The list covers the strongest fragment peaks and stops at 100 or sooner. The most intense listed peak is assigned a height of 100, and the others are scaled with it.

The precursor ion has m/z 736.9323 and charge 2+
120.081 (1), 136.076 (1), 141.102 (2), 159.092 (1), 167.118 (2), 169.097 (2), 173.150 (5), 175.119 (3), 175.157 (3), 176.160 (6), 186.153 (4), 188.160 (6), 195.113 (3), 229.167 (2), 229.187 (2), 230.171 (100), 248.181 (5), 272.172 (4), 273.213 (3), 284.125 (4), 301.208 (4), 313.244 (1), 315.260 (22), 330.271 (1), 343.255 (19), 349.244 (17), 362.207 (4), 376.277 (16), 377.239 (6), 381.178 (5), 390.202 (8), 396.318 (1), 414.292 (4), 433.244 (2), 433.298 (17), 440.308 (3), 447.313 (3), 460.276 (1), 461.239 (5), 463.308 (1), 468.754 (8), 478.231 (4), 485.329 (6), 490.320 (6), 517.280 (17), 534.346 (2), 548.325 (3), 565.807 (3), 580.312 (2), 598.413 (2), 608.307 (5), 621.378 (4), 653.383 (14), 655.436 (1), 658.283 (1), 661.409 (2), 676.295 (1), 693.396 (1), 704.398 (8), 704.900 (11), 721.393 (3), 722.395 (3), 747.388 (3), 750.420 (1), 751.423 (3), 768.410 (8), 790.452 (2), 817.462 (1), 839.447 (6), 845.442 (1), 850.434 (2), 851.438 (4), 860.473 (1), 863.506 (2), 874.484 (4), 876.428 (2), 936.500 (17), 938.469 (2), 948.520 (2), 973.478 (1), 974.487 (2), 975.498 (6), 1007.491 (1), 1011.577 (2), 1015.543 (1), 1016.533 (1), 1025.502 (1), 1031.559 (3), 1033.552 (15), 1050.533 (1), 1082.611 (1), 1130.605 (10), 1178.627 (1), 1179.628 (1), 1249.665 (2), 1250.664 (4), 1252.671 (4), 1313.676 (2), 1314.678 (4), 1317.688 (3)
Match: [+229.1629]-LPPPADYNK[+229.1629] (confidence 0.99)
Modifications: a TMT 6/10/11-plex tag on the N-terminus and a TMT 6/10/11-plex tag on K9
Monoisotopic mass: 1471.8441 Da
Share of listed intensity explained: 53%
Bonds covered: 8 of 8
Protein match: RNA-binding protein FXR2 (Fxr2, Q9WVR4)
Protein positions: 59-67
Organism: Mus musculus
Observed mass: 1471.850 Da
Stretches of unproven order: none
Marked peaks:
* 136.076 = imm Y
* 230.171 = whole tag
* 284.125 = internal PAD
* 315.260 = a1
* 343.255 = b1
* 376.277 = y1
* 381.178 = internal PPAD
* 440.308 = b2
* 468.754 = y6++
* 478.231 = internal PPPAD
* 490.320 = y2
* 517.280 = y7++
* 565.807 = y8++
* 653.383 = y3
* 658.283 = internal PPADYN
* 768.410 = y4
* 839.447 = y5
* 936.500 = y6
* 1015.543 = y7-H2O
* 1016.533 = y7-NH3
* 1033.552 = y7
* 1130.605 = y8

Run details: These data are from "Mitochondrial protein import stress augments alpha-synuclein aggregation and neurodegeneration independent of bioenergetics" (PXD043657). The sample was obtained from Mus musculus. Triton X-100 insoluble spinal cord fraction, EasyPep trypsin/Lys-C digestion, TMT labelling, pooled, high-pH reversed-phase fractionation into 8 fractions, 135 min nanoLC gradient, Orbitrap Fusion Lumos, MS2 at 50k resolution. Sample conditions: material: spinal cord, Triton X-100 insoluble fraction; extract: 0.5% Triton X-100 insoluble fraction. Digestion enzyme: trypsin. The data come from Orbitrap Fusion Lumos.